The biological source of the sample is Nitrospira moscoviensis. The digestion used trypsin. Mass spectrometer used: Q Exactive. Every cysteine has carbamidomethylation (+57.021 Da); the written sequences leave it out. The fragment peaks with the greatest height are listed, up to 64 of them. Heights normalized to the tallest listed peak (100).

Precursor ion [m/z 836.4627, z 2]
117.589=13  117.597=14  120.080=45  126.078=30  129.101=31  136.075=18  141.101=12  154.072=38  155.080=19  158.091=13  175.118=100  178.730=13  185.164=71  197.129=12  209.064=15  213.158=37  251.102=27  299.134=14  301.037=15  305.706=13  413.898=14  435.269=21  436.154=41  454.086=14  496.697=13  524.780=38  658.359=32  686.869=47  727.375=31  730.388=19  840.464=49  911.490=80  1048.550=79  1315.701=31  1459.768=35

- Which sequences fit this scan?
  - VLSGPGLHAIYEFIR (prob. 99%)

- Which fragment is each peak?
  175.118: y1 +R, 435.269: y3 +FI, 727.375: y5 +YE, 840.464: y6 +I, 911.490: y7 +A, 1048.550: y8 +H, 524.780: y8++, 1315.701: y11 +PGL, 658.359: y11++, 686.869: y12++ +G, 1459.768: y13 +S, 730.388: y13++, 213.158: b2 +VL, 158.091: y1-NH3, 185.164: a2, 155.080: internal GP, 299.134: internal SGPG, 120.080: immonium F, 136.075: immonium Y

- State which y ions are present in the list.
  y1, y3, y5, y6, y7, y8, y11, y12 and y13.